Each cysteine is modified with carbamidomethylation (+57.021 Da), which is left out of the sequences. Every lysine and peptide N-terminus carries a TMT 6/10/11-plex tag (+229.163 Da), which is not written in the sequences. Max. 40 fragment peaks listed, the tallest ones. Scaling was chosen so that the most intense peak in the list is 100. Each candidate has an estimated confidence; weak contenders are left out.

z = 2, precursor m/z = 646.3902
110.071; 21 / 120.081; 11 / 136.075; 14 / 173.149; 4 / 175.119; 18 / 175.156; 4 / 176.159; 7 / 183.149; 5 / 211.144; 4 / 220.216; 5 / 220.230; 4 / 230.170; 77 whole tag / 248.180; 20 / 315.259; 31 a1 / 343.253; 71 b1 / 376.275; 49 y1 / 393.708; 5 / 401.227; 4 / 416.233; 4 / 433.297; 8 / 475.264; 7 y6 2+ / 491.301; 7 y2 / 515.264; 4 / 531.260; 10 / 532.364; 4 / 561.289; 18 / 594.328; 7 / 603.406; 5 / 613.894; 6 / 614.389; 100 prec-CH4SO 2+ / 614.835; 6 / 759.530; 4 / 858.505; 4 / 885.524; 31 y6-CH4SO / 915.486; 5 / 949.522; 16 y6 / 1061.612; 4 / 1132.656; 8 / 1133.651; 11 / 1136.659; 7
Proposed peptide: IPLM[+15.9949]TDK - 90%
PTMs: oxidation on M4
Formula: C52[13C]8H104N10[15N]2O16S
Bonds covered: 3 of 6
Protein: DNA-directed RNA polymerase subunit beta (rpoB, A0ABX6NLD5)
Position in protein: 125-131
Protein's organism: Oceanidesulfovibrio marinus

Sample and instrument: This one is from Oceanidesulfovibrio marinus. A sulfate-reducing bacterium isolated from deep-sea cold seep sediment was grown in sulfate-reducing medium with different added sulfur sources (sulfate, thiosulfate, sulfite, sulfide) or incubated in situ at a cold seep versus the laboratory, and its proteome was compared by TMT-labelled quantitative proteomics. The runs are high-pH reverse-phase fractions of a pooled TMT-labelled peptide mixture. Cleavage enzyme: trypsin. Data were collected with HCD fragmentation on Q Exactive Plus.